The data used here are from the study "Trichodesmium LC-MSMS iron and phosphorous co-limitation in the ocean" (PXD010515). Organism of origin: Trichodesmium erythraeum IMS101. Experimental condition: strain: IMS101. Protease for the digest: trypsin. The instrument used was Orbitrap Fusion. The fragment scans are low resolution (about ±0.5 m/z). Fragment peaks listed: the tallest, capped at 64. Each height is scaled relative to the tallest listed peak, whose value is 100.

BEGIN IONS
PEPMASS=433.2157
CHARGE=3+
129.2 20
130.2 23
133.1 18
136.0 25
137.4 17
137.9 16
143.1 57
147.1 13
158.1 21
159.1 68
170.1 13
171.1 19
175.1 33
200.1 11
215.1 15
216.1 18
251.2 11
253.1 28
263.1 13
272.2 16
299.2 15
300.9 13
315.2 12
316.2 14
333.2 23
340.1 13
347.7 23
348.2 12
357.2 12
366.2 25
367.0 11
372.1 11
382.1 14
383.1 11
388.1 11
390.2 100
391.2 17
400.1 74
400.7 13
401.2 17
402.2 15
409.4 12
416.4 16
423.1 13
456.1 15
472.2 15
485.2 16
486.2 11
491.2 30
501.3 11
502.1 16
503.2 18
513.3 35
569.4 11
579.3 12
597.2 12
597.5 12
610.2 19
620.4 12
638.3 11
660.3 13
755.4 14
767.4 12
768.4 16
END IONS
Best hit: FDHIFFTGGTR
How sure: near certain, 99%
PTMs: none
Formula: C61H84N16O16
Precursor error: +0.1 ppm
Explained intensity: 31%
Bonds covered: 8 of 10
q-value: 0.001
Observed mass: 1296.625 Da
Annotation: 175.1 (y1) | 333.2 (y3) | 390.2 (y4) | 491.2 (y5) | 638.3 (y6) | 263.1 (b2) | 400.1 (b3) | 513.3 (b4) | 660.3 (b5) | 158.1 (y1-17) | 315.2 (y3-18) | 316.2 (y3-17) | 391.2 (y4 13C)